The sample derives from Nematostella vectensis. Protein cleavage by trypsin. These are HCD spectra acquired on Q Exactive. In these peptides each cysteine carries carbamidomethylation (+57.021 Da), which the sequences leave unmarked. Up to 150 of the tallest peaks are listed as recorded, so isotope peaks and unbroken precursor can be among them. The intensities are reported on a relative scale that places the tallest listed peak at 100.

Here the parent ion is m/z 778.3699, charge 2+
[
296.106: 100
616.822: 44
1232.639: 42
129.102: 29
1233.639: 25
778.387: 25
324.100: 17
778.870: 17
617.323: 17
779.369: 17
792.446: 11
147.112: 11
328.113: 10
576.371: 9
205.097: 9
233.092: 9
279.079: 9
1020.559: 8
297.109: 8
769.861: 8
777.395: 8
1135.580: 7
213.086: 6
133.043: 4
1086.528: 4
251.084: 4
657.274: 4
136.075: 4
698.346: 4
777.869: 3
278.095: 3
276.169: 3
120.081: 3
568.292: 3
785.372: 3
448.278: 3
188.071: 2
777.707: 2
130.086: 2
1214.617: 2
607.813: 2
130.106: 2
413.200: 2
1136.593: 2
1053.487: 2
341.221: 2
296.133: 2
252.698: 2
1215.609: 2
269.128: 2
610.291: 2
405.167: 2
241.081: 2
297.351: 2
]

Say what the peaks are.
147.112: y1 | 448.278: y4 | 576.371: y5 | 792.446: y7 | 1020.559: y9 | 1135.580: y10 | 568.292: y10²⁺ | 1232.639: y11 | 616.822: y11²⁺ | 698.346: y12²⁺ | 324.100: b2 | 129.102: y1-H2O | 130.086: y1-NH3 | 1214.617: y11-H2O | 607.813: y11-H2O²⁺ | 133.043: a1 | 296.106: a2 | 769.861: precursor-NH3²⁺ | 213.086: internal PD | 328.113: internal PDD | 657.274: internal PDDITD | 136.075: immonium Y | 130.106: y1-H2O iso1 | 297.109: a2 iso1 | 617.323: y11²⁺ iso1 | 1136.593: y10 iso1 | 1233.639: y11 iso1

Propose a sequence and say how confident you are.
CYPDDITDKSTLK, probability 99%